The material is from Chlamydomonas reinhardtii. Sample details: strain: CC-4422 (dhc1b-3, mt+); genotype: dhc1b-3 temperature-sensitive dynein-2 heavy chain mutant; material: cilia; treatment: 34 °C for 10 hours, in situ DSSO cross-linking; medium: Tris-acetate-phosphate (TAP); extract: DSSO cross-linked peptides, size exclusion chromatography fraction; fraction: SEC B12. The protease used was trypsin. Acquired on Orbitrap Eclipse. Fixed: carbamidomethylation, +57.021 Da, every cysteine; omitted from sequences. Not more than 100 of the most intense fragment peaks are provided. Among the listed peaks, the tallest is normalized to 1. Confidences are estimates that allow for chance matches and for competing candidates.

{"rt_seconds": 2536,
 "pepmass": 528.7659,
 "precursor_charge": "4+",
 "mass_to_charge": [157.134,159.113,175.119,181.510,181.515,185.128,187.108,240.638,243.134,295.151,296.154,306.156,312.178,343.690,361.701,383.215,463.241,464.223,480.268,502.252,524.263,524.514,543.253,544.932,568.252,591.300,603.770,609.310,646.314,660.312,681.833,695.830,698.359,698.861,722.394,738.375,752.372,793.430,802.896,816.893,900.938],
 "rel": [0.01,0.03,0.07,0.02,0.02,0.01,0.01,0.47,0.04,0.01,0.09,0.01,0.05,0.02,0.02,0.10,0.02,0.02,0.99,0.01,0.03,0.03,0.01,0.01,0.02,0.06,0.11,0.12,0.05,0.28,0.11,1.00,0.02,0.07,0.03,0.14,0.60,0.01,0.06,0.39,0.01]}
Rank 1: GRAEECFREALALEPAHR
ID confidence: 99%
Other candidates: nothing close
Calculated mass: 2111.0331 Da
Precursor error: +0.7 ppm
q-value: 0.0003
Ion assignments:
175.119	y1
312.178	y2
383.215	y3
480.268	y4
240.638	y4++
609.310	y5
722.394	y6
361.701	y6++
793.430	y7
543.253	b5
568.252	b9++
603.770	b10++
660.312	b11++
695.830	b12++
464.223	b12+++
752.372	b13++
816.893	b14++
544.932	b14+++
900.938	b16++
295.151	y2-NH3
463.241	y4-NH3
591.300	y5-H2O
296.154	y5-H2O++
524.263	precursor-H2O++++
524.514	precursor-NH3++++
157.134	int(AL-CO)
185.128	int(AL)
243.134	int(LE)
306.156	int(PAH)